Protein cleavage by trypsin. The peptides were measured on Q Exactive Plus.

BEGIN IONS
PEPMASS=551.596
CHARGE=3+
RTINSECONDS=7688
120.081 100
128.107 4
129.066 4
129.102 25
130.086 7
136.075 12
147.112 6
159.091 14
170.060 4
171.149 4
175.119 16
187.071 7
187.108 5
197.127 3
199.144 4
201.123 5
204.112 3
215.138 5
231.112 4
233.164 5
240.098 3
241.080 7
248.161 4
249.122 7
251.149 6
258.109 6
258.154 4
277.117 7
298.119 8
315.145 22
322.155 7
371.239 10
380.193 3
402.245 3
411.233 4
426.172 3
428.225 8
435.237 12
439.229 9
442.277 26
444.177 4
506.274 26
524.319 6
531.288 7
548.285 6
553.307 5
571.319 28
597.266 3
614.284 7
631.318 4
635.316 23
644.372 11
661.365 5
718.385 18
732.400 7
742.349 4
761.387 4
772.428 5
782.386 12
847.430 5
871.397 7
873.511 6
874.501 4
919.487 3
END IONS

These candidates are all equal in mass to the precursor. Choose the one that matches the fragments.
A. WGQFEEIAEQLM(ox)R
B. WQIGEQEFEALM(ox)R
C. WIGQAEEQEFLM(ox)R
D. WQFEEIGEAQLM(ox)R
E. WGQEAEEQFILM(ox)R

Answer: B

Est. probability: 99%
Explained peaks:
| m/z | ion |
|---|---|
| 175.12 | y1 |
| 322.16 | y2 |
| 435.24 | y3 |
| 506.27 | y4 |
| 635.32 | y5 |
| 782.39 | y6 |
| 315.15 | b2 |
| 428.23 | b3 |
| 614.28 | b5 |
| 742.35 | b6 |
| 871.40 | b7 |
| 258.15 | y2-CH4SO |
| 371.24 | y3-CH4SO |
| 442.28 | y4-CH4SO |
| 571.32 | y5-CH4SO |
| 718.39 | y6-CH4SO |
| 847.43 | y7-CH4SO |
| 298.12 | b2-NH3 |
| 597.27 | b5-NH3 |
| 187.07 | internal GE |
| 240.10 | internal EQ-H2O |
| 249.12 | internal EF-CO |
| 258.11 | internal EQ |
| 277.12 | internal EF |
| 120.08 | Imm-F |
| 159.09 | Imm-W |